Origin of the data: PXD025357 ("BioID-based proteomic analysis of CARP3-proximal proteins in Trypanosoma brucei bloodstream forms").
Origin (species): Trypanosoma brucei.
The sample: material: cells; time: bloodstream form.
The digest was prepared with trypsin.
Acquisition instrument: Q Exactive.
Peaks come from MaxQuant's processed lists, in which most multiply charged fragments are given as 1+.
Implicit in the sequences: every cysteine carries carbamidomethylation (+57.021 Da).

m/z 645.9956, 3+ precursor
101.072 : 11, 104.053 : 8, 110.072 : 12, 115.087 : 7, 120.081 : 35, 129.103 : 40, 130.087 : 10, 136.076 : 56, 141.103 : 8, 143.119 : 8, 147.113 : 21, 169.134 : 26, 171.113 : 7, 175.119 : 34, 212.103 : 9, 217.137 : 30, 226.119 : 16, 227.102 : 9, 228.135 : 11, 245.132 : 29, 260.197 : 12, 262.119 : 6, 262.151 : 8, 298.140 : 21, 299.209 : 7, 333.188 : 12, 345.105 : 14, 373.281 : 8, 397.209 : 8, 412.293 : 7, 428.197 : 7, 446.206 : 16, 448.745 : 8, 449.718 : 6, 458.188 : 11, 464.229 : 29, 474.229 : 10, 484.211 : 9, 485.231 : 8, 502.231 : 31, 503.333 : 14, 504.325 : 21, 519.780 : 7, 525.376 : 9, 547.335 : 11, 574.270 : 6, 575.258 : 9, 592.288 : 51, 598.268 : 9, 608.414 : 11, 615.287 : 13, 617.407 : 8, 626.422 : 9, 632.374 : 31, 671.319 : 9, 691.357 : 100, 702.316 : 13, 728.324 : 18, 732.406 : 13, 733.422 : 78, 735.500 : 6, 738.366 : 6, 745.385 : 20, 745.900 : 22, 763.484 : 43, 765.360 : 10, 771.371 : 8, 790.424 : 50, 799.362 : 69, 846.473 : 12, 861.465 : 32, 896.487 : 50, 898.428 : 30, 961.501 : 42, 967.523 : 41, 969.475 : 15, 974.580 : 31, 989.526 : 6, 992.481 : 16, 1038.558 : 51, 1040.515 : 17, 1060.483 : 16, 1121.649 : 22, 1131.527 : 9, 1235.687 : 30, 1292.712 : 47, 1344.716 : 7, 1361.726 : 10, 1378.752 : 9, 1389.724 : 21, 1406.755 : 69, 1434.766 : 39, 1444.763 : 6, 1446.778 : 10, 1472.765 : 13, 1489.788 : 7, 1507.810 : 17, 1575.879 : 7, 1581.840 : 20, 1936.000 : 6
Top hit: (-17.03)-QDKFPEAVAAYTESIKR - confident, 99%
Mods: cyclisation to pyroglutamate on the N-terminus
Formula: C87H134N22O28
Matched intensity: 36%
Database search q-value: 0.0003
Order taken from the database: Q1-K3, P5-E6, S14-K16
Peak labels: {"y6": 733.422, "b7": 799.362, "imm. Y": 136.076, "y9": 1038.558, "y7": 896.487, "y8": 967.523, "y13": 1434.766, "imm. F": 120.081, "y1": 175.119, "y5": 632.374, "b4": 502.231, "b8": 898.428, "int PEA": 298.140, "y14": 1581.840, "b6": 728.324, "b10": 1040.515, "b9": 969.475, "y4": 503.333, "y15-H2O^2": 846.473, "imm. Q": 101.072, "b4-H2O": 484.211, "b9^2": 485.231, "y7^2": 448.745, "int PEAV": 397.209, "a7": 771.371, "y9^2": 519.780, "b8^2": 449.718}